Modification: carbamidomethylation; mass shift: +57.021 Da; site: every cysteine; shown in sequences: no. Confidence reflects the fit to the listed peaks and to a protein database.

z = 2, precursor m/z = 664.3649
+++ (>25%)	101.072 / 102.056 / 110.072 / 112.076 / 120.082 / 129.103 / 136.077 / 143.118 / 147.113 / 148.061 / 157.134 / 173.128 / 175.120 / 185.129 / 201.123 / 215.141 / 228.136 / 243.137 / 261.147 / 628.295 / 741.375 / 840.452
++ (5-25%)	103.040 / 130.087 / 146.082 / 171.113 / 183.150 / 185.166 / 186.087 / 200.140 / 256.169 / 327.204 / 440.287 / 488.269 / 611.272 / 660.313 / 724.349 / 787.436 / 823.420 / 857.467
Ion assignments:
148.061: y1
261.147: y2
215.141: a2
840.452: b8
243.137: b2
102.056: imm. E
628.295: b6
741.375: b7
327.204: internal VK(+27.99)A
440.287: internal ALVK(+27.99)
724.349: b7-NH3
823.420: b8-NH3
488.269: y4
611.272: b6-NH3
Peptide: IEANEALVK(+27.99)ALE (high)
Elemental formula: C58H98N14O21 | Monoisotopic mass: 1326.7031 Da | Error: +9.1 ppm | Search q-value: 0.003 | Neutral mass: 1326.715 Da | Order not shown by the fragments: I1-E2, A3-A6, K9-A10

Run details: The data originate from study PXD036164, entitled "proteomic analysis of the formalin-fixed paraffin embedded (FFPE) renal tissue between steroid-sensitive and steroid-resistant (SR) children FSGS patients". The sample was prepared from Homo sapiens. Experimental condition: material: kidney biopsy, formalin-fixed paraffin-embedded; clinical group: focal segmental glomerulosclerosis (children). Enzymatic digestion was performed using trypsin. Mass spectrometer Q Exactive HF, fragmentation HCD.